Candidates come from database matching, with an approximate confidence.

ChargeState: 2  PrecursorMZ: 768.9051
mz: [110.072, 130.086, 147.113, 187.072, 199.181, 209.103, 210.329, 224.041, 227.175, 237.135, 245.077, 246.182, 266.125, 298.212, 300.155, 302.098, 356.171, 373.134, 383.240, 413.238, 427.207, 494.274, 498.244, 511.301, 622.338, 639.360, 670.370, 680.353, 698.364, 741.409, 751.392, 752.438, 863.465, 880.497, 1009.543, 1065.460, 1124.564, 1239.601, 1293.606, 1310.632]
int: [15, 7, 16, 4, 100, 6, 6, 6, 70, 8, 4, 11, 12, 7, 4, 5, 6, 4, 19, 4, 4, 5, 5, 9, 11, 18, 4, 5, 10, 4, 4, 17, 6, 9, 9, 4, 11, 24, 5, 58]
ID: LLADDEQLQQHVK (0.99)
Share of listed intensity explained: 88%; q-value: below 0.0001; Protein: Chromosomal replication initiator protein DnaA (dnaA, P05648); Protein positions: 427-439; Species: Bacillus subtilis
Fragment matches: Imm-H 110.072; y1-NH3 130.086; y1 147.113; AD internal 187.072; a2 199.181; b2 227.175; HV internal 237.135; DE internal 245.077; y2 246.182; QH internal 266.125; b3 298.212; LAD internal 300.155; ADD internal 302.098; DEQ internal 373.134; y3 383.240; b4 413.238; y4-NH3 494.274; y4 511.301; y5-NH3 622.338; y5 639.360; y6 752.438; y7-NH3 863.465; y7 880.497; y8 1009.543; y9 1124.564; y10 1239.601; y11-NH3 1293.606; y11 1310.632

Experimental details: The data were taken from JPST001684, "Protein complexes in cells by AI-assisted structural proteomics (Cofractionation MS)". This one is from Bacillus subtilis subsp. subtilis str. 168. The digestion used trypsin. Which instrument? Q Exactive.